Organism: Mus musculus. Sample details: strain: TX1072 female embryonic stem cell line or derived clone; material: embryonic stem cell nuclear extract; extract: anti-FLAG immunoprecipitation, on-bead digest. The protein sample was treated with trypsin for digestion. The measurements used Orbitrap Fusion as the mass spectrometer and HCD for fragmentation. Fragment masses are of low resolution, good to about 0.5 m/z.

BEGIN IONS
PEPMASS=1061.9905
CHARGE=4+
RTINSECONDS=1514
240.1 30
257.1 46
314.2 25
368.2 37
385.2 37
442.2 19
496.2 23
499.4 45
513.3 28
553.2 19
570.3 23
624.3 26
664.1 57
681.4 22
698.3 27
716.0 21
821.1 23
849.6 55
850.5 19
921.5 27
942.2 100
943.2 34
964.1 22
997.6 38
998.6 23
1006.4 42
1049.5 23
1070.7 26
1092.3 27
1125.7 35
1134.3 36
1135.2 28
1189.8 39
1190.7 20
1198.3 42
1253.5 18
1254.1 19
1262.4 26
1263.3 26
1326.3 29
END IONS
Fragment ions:
y(13)++	716.0
y(15)++ +PL	821.1
y(16)++ +G	849.6
y(19)++ +QGQ	1006.4
y(21)++ +QQ	1134.3
y(22)++ +Q	1198.3
y(23)++ +Q	1262.4
y(24)++ +Q	1326.3
b(3) +GQQ	314.2
b(4) +Q	442.2
b(5) +Q	570.3
b(6) +Q	698.3
y(2)-H2O	257.1
b(6)-NH3	681.4
b(5)-NH3 or y(10)++	553.2
y(18)++ or y(9)	942.2
Peptide call: GQQQQQQQQQQQQQQQQQQGQGPLSHTYYMAGGTSQK
Probability: 90%
Alternatives: none in contention
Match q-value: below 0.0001
Source protein: Angiomotin-like protein 1 (Amotl1, Q9D4H4)
Residues: 203-239
Neutral mass: 4243.933 Da